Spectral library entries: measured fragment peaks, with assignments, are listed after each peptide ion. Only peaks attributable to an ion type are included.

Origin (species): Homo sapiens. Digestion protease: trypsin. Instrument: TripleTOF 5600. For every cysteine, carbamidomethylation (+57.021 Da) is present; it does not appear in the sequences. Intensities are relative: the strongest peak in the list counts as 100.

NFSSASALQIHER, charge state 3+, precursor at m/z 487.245
86.094 100 L/I immonium
120.081 46 F immonium
175.118 34 y1
234.121 88 a2
262.122 49 b2
424.194 31 y3-NH3
441.226 52 y3
477.260 34 y8++
512.778 28 y9++
554.302 65 y4
599.805 49 y11++
682.352 50 y5
866.493 40 y7
953.522 95 y8
Assignment confidence: confident